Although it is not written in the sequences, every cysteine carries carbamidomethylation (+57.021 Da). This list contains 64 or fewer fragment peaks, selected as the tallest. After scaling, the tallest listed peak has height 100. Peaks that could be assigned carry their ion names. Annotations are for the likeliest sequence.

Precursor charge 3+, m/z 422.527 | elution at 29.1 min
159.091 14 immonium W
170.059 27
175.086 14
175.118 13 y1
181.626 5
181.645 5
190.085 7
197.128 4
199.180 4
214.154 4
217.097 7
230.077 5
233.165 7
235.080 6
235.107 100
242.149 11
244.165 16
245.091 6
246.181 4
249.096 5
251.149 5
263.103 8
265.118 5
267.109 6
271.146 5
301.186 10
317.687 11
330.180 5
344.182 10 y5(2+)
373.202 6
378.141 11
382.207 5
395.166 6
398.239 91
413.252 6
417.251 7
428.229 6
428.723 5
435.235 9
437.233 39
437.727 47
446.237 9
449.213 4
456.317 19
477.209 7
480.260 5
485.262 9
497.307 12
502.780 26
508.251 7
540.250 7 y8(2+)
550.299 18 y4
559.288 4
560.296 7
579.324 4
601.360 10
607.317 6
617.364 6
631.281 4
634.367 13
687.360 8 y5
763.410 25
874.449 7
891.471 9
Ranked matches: {"WDNYHEFVR": "90%"}
Elemental formula: C59H76N16O16; Calculated monoisotopic mass: 1264.5625 Da; Residues the ladder does not order: D2-Y4, E6-V8

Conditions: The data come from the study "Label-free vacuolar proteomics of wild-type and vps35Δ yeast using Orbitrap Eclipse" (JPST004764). Sample: Saccharomyces cerevisiae. Vacuole isolation from stationary-phase cells; digestion with the Preomics iST kit; label-free DDA on an Orbitrap Eclipse with FAIMS (-45/-65 V); Proteome Discoverer search against UniProt yeast, 1% FDR. Experimental condition: strain: BY4741; material: isolated vacuoles; genotype: wild type; time: stationary phase. The protease used was trypsin. Instrument used: Orbitrap Eclipse. Fragmentation used: HCD.